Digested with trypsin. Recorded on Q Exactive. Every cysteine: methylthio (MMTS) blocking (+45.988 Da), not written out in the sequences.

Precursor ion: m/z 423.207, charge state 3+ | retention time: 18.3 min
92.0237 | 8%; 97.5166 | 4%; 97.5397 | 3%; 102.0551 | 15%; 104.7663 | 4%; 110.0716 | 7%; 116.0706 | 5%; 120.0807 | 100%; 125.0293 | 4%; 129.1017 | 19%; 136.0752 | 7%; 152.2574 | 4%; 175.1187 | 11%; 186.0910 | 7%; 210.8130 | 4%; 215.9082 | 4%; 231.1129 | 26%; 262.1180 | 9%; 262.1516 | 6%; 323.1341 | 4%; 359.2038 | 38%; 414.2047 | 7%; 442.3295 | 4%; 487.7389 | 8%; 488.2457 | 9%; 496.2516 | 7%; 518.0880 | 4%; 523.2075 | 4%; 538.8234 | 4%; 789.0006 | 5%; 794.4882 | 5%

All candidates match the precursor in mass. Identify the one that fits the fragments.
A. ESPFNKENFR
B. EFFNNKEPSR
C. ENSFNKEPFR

Answer: B, EFFNNKEPSR. The matched b and y ions number 1 for A, 5 for B and 1 for C.

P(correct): 99%
Peak annotations:
  102.0551 a1
  120.0807 Imm-F
  175.1187 y1
  262.1180 internal FN
  262.1516 y2
  359.2038 y3
  414.2047 y7-NH3++
  487.7389 y8-NH3++
  488.2457 y4
  496.2516 y8++